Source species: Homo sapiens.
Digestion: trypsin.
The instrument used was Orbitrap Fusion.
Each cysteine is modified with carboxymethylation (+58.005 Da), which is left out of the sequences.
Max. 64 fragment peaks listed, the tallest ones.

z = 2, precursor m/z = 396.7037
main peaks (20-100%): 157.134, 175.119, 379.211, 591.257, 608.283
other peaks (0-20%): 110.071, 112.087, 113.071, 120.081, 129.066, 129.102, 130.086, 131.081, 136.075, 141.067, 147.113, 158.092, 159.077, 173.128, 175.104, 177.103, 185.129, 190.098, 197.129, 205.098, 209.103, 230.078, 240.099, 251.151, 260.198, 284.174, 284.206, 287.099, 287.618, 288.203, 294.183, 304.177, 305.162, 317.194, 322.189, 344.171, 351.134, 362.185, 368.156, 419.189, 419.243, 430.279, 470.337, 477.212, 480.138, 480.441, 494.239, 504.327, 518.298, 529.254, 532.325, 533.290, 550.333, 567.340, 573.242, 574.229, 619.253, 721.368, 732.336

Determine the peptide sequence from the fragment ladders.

Precursor m/z = 396.7037, charge = 2+, neutral mass = 791.393 Da.

y ladder, starting at 19.018 for water plus a proton, read from the C-terminus:
y1 175.119: +156.101 = R
y2 322.189: +147.070 = F
y3 379.211: +57.022 = G
y4 494.239: +115.028 = D
y5 608.283: +114.044 = N
y6 721.368: +113.085 = L/I
Taking the last y ion from MH+ leaves 71.03 = A

Peptide matched to the spectrum: AINDGFR, computed mass 791.393 Da. Note that the steps do not separate L from I.

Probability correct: 0.99
Assignments: [(175.119, "y1"), (322.189, "y2"), (379.211, "y3"), (494.239, "y4"), (608.283, "y5"), (721.368, "y6"), (185.129, "b2"), (158.092, "y1-NH3"), (304.177, "y2-H2O"), (305.162, "y2-NH3"), (362.185, "y3-NH3"), (477.212, "y4-NH3"), (591.257, "y5-NH3"), (157.134, "a2"), (177.103, "int(GF-CO)"), (205.098, "int(GF)"), (230.078, "int(ND)"), (287.099, "int(NDG)"), (112.087, "R-NH3 immonium"), (120.081, "F immonium")]